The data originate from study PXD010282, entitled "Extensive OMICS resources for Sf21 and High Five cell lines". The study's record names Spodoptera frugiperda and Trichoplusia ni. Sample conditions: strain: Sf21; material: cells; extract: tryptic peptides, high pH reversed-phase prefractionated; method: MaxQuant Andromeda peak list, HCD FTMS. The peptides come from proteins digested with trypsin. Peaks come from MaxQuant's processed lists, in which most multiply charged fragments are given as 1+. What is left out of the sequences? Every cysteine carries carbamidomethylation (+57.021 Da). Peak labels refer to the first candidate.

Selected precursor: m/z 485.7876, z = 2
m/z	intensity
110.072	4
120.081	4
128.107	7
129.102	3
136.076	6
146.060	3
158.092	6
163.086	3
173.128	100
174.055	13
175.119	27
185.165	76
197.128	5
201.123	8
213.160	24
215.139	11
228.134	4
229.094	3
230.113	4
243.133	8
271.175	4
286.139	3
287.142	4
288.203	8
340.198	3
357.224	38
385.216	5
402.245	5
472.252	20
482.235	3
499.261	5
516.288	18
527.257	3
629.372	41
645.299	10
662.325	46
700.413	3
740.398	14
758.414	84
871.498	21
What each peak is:
  175.119 y_1
  288.203 y_2
  402.245 y_3
  516.288 y_4
  629.372 y_5
  758.414 y_6
  871.498 y_7
  213.160 b_2
  158.092 y_1-NH3
  271.175 y_2-NH3
  385.216 y_3-NH3
  499.261 y_4-NH3
  740.398 y_6-H2O
  185.165 a_2
  215.139 internal LE-CO
  228.134 internal LN
  229.094 internal NN
  243.133 internal LE
Match: VLELNNLR, 99%
Modifications: none | Molecular formula: C42H75N13O13 | Share of listed intensity explained: 56% | Bonds covered: 7 of 7 | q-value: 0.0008 | Measured neutral mass: 969.561 Da